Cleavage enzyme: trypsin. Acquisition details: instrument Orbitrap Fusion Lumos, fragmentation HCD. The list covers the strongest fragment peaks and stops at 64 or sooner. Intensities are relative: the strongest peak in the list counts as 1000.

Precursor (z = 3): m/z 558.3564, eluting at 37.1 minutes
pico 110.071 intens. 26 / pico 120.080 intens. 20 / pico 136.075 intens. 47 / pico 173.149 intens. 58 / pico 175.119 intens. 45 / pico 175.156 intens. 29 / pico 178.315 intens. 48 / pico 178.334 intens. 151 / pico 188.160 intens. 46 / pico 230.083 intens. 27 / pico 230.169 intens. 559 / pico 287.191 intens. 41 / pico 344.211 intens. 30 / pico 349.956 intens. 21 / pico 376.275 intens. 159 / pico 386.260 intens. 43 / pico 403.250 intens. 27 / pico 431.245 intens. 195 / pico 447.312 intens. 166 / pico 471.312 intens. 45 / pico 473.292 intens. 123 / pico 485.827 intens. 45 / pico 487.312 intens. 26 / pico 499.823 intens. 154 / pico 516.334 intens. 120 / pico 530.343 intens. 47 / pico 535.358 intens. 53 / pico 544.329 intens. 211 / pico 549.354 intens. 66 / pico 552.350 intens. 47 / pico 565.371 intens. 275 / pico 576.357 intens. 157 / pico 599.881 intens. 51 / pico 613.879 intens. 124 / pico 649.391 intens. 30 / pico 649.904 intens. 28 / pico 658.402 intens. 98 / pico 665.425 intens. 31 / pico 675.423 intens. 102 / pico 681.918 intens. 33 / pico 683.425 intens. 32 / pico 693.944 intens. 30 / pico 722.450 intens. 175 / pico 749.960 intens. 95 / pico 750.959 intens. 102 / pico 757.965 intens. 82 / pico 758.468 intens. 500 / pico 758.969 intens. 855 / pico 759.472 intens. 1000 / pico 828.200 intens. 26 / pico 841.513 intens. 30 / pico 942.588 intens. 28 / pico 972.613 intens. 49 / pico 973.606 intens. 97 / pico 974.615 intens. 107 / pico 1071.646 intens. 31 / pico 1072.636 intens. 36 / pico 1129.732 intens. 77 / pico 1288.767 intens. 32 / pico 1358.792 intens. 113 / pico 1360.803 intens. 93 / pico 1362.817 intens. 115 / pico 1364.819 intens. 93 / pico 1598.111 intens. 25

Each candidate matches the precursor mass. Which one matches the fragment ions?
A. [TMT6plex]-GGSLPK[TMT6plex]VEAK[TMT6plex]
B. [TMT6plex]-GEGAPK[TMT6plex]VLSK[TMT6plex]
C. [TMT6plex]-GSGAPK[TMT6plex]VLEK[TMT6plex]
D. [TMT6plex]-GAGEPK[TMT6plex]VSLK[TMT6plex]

A
Number of matched b and y ions: 16 for A, 4 for B, 5 for C and 4 for D.

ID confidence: 99%
What each peak is:
- 376.28: y1
- 447.31: y2
- 576.36: y3
- 675.42: y4
- 1129.73: y6
- 565.37: y6(2+)
- 665.43: y8(2+)
- 693.94: y9(2+)
- 287.19: b1
- 344.21: b2
- 431.25: b3
- 544.33: b4
- 499.82: b6(2+)
- 549.35: b7(2+)
- 613.88: b8(2+)
- 649.39: b9(2+)
- 658.40: y4-NH3
- 403.25: a3
- 516.33: a4
- 552.35: precursor-H2O(3+)
- 683.43: internal PK[TMT6plex]VE
- 230.17: whole tag